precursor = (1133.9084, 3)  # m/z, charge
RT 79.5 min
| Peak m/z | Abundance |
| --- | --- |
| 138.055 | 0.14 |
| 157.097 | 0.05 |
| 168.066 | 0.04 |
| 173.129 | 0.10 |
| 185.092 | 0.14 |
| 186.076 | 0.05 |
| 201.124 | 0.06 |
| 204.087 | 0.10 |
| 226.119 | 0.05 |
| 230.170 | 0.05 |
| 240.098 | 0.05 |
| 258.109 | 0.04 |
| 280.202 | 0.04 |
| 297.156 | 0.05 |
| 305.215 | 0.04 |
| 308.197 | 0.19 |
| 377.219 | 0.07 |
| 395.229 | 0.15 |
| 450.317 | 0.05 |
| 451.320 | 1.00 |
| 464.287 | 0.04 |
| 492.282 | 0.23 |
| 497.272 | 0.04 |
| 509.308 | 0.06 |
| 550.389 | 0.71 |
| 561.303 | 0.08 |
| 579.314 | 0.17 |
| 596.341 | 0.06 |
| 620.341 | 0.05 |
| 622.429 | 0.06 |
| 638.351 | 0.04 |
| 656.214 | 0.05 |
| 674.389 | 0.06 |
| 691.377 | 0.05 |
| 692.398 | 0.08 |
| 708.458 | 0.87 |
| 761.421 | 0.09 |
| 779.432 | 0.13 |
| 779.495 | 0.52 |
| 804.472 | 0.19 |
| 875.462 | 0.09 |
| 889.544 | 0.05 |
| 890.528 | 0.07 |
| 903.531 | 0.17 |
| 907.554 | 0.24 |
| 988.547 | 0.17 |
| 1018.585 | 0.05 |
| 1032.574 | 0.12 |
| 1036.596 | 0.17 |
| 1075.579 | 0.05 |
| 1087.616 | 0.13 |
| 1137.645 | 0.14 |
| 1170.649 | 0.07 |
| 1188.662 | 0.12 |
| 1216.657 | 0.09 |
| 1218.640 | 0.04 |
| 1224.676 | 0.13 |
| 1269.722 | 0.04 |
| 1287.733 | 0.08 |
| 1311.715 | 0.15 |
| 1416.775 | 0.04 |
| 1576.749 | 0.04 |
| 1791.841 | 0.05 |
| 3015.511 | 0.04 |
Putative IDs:
1. TVPSPPISPQALVEGENDEQSSTEQASAVK(tmtpro)	almost certain, 99%
Modifications: a TMTpro tag on K30
Precursor error: +0.6 ppm
Backbone bonds with an ion: 18 of 29
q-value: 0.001
Observed mass: 3398.703 Da
Residues the ladder does not order: T1-V2, P3-S4, P9-A11, G15-Q20, S27-A28
Fragment matches: internal PS-CO 157.097, a2 173.129, internal PS 185.092, b2 201.124, internal PQ 226.119, internal EQ-H2O 240.098, internal EQ 258.109, internal PQA 297.156, whole tag 305.215, internal PPI 308.197, internal SPPI 395.229, y1 451.320, internal PSPPI 492.282, internal PQALV 509.308, y2 550.389, b6-H2O 561.303, b6 579.314, internal PPISPQ 620.341, internal PQALVE 638.351, b7-H2O 674.389, b7 692.398, y4 708.458, b8-H2O 761.421, b8 779.432, y5 779.495, y6-H2O 889.544, y6-NH3 890.528, y6 907.554, y7-H2O 1018.585, y7 1036.596, b11 1075.579, y8 1137.645, b12-H2O 1170.649, b12 1188.662, y9 1224.676, b13-H2O 1269.722, b13 1287.733, y10 1311.715, b14 1416.775, y26 3015.511

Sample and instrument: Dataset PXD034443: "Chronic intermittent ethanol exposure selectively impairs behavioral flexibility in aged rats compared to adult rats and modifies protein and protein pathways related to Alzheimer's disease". Taxon: Rattus norvegicus. The enzyme used for digestion was trypsin. What were the spectra measured on? Q Exactive HF.